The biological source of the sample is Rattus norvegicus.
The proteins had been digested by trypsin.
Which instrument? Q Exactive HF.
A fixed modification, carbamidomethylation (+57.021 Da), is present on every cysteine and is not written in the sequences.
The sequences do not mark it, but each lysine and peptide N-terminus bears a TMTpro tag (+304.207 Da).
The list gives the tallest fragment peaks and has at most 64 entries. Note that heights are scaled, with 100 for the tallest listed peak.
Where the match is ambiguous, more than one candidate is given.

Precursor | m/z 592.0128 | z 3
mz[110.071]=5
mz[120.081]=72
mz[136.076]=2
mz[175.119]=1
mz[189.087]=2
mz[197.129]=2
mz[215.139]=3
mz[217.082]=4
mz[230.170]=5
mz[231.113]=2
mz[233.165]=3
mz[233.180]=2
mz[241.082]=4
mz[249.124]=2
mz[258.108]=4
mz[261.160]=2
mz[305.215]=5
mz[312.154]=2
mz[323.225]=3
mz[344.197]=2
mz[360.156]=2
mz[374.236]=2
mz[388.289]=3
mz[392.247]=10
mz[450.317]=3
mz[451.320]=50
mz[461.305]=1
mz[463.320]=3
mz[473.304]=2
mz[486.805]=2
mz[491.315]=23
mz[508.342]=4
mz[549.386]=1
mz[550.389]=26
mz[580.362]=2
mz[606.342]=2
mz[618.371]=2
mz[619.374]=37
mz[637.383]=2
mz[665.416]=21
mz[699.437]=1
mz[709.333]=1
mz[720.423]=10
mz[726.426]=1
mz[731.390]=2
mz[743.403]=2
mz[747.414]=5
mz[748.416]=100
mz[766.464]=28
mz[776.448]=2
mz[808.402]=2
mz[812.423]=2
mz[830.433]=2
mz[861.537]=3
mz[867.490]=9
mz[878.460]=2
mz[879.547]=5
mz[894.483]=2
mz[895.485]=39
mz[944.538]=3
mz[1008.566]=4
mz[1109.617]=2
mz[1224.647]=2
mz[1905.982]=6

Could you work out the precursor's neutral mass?
1773.017 Da, the result of (m/z minus 1.00728) times 3.

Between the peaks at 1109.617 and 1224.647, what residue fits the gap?
A gap of 115.030 fits aspartate (D), residue mass 115.027.

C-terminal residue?
Lysine, i.e. K.

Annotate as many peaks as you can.
b4 (748.416) | immonium F (120.081) | y1 (451.320) | b5 (895.485) | b3 (619.374) | y4 (766.464) | y2 (550.389) | b2 (491.315) | y3 (665.416) | a4 (720.423) | b1 (392.247) | a5 (867.490) | tag ion (305.215) | y5 (879.547) | int(TD) (217.082) | b6 (1008.566) | int(QE) (258.108) | int(FL-CO) (233.165) | y5-H2O (861.537) | a2 (463.320) | int(LT) (215.139) | b2-H2O (473.304) | b8 (1224.647) | int(LT-H2O) (197.129) | b4-NH3 (731.390) | b7 (1109.617) | b5-NH3 (878.460) | int(TD-CO) (189.087) | int(FL) (261.160)

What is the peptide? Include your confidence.
SVQEFLTDVK 0.99